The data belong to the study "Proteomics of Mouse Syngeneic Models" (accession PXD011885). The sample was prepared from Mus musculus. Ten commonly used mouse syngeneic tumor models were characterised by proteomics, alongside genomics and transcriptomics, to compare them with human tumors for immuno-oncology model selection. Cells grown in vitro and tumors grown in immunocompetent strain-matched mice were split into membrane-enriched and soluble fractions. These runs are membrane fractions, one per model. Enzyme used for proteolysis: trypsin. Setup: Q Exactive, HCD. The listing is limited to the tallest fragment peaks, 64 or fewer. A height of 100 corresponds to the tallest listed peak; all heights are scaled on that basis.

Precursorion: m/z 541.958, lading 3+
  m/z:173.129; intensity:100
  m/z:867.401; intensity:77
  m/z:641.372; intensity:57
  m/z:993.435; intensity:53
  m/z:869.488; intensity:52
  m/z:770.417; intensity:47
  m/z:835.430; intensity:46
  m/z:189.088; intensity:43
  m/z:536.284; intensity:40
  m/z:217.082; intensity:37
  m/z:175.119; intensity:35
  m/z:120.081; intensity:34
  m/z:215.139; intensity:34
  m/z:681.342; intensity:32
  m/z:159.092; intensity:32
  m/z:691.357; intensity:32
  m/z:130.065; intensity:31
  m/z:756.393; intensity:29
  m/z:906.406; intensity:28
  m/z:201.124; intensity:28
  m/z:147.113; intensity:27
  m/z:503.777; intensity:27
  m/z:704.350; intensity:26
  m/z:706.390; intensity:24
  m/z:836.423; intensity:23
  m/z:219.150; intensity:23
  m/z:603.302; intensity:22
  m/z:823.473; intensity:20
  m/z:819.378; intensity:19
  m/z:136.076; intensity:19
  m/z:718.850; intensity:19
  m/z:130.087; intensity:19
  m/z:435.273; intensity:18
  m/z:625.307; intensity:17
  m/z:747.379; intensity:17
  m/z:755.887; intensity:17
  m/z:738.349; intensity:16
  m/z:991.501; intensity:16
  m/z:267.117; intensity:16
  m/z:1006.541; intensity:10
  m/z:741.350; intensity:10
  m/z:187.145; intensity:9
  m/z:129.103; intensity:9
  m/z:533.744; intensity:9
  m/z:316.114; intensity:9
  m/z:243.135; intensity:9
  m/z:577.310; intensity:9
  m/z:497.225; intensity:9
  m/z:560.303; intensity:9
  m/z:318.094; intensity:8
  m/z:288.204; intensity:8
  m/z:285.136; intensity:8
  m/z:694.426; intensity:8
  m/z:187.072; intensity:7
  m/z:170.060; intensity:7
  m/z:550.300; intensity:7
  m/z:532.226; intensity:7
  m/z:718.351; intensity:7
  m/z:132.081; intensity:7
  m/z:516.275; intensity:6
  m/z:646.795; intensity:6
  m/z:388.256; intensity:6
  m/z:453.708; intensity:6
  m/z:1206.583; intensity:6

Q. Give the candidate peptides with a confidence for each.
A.
  IEEVFHVEPQLQR, probability 99%

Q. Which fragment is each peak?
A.
F immonium 120.081
y1 175.119
a2 215.139
b2 243.135
y8²⁺ 503.777
p-NH3³⁺ 536.284
y9²⁺ 577.310
y5 641.372
y11²⁺ 691.357
y12-NH3²⁺ 747.379
y12²⁺ 755.887
y12²⁺+i 756.393
y6 770.417
b7-H2O 836.423
y7 869.488
y8 1006.541
Probable co-eluting peptide: SEGEMDFLR/2 at m/z 542.25, with b2 217.082, y2 288.204, y3 435.273, y4 550.300, y5 681.342, y7 867.401